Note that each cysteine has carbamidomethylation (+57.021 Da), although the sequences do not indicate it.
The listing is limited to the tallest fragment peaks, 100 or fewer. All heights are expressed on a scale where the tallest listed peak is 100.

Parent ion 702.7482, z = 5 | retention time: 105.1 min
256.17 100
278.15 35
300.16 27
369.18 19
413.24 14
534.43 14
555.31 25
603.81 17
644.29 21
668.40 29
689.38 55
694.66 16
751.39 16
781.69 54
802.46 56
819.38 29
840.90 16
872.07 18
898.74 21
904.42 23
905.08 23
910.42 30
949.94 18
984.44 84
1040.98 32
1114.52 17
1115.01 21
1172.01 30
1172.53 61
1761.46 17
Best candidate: AALIEGLLDGTIDFIATDHAPHTEEEKNTEMK, 0.90
Modified residues: none
Monoisotopic mass: 3508.7032 Da
Precursor error: +0.4 ppm
Backbone bonds with an ion: 12 of 31
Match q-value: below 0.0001
Protein: Dihydroorotase (pyrC, P25995)
Residues: 287-318
Neutral mass: 3508.705 Da
Order taken from the database: A1-L3, I4-G6, G10-T11, A16-D18, H19-E30, M31-K32
Matched peaks: 278.15 (y2) | 840.90 (y14(2+)) | 984.44 (y17(2+)) | 1040.98 (y18(2+)) | 1114.52 (y19(2+)) | 1172.01 (y20(2+)) | 781.69 (y20(3+)) | 819.38 (y21(3+)) | 872.07 (y23(3+)) | 910.42 (y24(3+)) | 256.17 (b3) | 555.31 (b6) | 668.40 (b7) | 300.16 (int IEG) | 413.24 (int LIEG)

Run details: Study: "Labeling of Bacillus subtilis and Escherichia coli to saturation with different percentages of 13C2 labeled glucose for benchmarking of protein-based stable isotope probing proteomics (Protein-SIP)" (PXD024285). Species listed for the study: Escherichia coli and Bacillus subtilis subsp. subtilis 6051-HGW. Benchmark for protein-based stable isotope probing: Escherichia coli and Bacillus subtilis pure cultures were grown to saturation labeling with glucose in which 0 to 10% was replaced by single-carbon labeled 13C2 glucose (eight levels, triplicate cultures). Proteomes were measured to test algorithms estimating 13C content of peptides. Cell pellets lysed in SDS/DTT buffer at 95 °C, FASP tryptic digestion; 400-800 ng peptides on C18 precolumn and 50 cm PepMap C18 column, 140 min gradient, Q Exactive Plus, MS1 resolution 70,000, data-dependent MS/MS. Peptides were generated by digestion with trypsin. Tandem mass spectra were obtained on Q Exactive Plus by means of HCD fragmentation.